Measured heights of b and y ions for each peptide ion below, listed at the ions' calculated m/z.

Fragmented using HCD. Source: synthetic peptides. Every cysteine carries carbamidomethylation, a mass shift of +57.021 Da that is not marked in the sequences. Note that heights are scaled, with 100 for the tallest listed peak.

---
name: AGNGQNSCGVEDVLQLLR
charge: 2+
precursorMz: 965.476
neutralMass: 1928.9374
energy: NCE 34
peak_mz: [129.066,175.119,243.109,288.203,300.130,529.346,741.498,985.568,1141.658,1301.688]
i: [15,100,25,28,19,16,24,23,32,15]
ion: ["b2","y1","b3","y2","b4","y4","y6","y8","y10","y11"]

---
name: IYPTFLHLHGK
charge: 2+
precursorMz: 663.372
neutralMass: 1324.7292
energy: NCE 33
peak_mz: [147.113,204.134,277.155,296.172,341.193,352.714,426.248,454.277,476.772,525.298,591.336,606.830,704.420,851.489,872.466,952.536,1049.589]
i: [8,24,16,2,30,2,9,17,13,100,35,11,27,43,3,43,89]
ion: ["y1","y2","b2","y5(2+)","y3","y6(2+)","y7(2+)","y4","y8(2+)","y9(2+)","y5","y10(2+)","y6","y7","b7","y8","y9"]

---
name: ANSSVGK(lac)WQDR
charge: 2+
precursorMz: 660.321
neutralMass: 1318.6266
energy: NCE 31
peak_mz: [175.119,186.087,273.119,290.146,360.151,418.204,431.214,459.220,480.749,524.265,567.781,604.284,716.357,804.400,861.421,902.437,960.490,1047.522,1134.554,1145.522]
i: [24,32,14,14,6,15,5,1,4,1,2,42,1,11,100,1,29,17,20,1]
ion: ["y1","b2","b3","y2","b4","y3","y6(2+)","b5","y7(2+)","y8(2+)","y9(2+)","y4","b7","y5","y6","b8","y7","y8","y9","b10"]

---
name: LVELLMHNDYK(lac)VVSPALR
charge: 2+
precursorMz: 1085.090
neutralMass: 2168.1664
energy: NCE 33
peak_mz: [175.119,213.160,288.203,342.202,455.286,456.293,543.325,568.370,642.393,735.889,741.462,801.409,914.493,941.578,950.513,1104.641,1219.668,1333.711,1428.719,1470.770,1527.788,1601.810,1714.895]
i: [44,59,9,100,37,49,42,17,29,24,21,12,8,23,8,43,36,92,13,82,10,54,20]
ion: ["y1","b2","y2","b3","b4","y4","y5","b5","y6","y12(2+)","y7","y13(2+)","y15(2+)","y8","b8","y9","y10","y11","b11","y12","b12","y13","y14"]

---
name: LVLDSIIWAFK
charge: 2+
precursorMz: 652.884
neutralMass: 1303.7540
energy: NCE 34
peak_mz: [147.113,213.160,294.181,326.244,365.218,441.271,551.298,641.387,664.382,777.466,864.498,979.525,1092.609,1191.677]
i: [13,91,34,3,36,2,74,3,36,10,36,62,100,9]
ion: ["y1","b2","y2","b3","y3","b4","y4","b6","y5","y6","y7","y8","y9","y10"]

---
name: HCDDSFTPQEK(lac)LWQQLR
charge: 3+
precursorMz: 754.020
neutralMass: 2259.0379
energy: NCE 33
peak_mz: [175.119,288.203,365.703,416.262,544.320,699.380,730.399,843.484,1043.600,1172.642,1300.701,1397.754]
i: [31,26,2,25,46,24,100,66,33,45,11,18]
ion: ["y1","y2","y5(2+)","y3","y4","y10(2+)","y5","y6","y7","y8","y9","y10"]

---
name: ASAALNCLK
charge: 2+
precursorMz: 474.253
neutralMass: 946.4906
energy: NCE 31
peak_mz: [147.113,159.076,230.114,260.197,301.151,324.181,359.699,395.218,420.228,438.734,534.270,647.354,688.308,718.392,789.429,801.392,876.461]
i: [46,86,39,24,18,10,3,7,20,2,58,79,1,100,62,2,12]
ion: ["y1","b2","b3","y2","b4","y5(2+)","y6(2+)","y7(2+)","y3","y8(2+)","y4","y5","b7","y6","y7","b8","y8"]